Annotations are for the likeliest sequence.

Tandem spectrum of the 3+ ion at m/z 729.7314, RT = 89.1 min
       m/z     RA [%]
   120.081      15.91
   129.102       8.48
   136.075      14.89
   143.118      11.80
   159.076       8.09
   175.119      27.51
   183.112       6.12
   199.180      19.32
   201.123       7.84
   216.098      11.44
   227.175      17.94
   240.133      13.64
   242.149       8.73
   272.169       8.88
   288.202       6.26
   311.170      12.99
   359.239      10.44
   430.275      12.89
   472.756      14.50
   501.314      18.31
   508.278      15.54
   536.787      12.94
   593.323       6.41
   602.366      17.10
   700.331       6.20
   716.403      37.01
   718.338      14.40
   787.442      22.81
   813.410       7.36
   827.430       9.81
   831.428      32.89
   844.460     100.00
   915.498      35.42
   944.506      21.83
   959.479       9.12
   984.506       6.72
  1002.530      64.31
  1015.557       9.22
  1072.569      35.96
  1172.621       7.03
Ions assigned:
* 175.119 = y1 +R
* 288.202 = y2 +I
* 359.239 = y3 +A
* 430.275 = y4 +A
* 501.314 = y5 +A
* 602.366 = y6 +T
* 716.403 = y7 +N
* 787.442 = y8 +A
* 844.460 = y9 +G
* 915.498 = y10 +A
* 1002.530 = y11 +S
* 1172.621 = y13 +GI
* 227.175 = b2 +LL
* 718.338 = b7
* 831.428 = b8 +I
* 944.506 = b9 +L
* 1015.557 = b10 +A
* 1072.569 = b11 +G
* 827.430 = y9-NH3
* 700.331 = b7-H2O
* 813.410 = b8-H2O
* 199.180 = a2
* 159.076 = internal-AS
* 183.112 = internal-IS-H2O
* 201.123 = internal-IS
* 216.098 = internal-NT
* 242.149 = internal-LAG
Proposed sequence: LLASM[Oxidation]EGILAGISAGANTAAAIR
Probability: 99%
Mods: oxidation on M5
Elemental formula: C93H163N27O31S
Monoisotopic mass: 2186.1729 Da
Bond coverage: 17 of 22
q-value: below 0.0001
Protein: Tryptophan synthase beta chain-like PALP domain-containing protein (AXG93_2543s1100, A0A176VML6)
Position in protein: 316-338
Organism: Marchantia polymorpha
Measured neutral mass: 2186.172 Da

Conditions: Taxonomy: Marchantia polymorpha. Sample conditions: run type: fraction series; material: thallus with rhizoids; pooled conditions: Tak-1, Tak-2, Mpfer-1, Mpmri-1; extract: strong cation exchange fractionation; fraction: SCX fraction 8. Protease used: trypsin. Recorded with HCD fragmentation (instrument: Q Exactive Plus).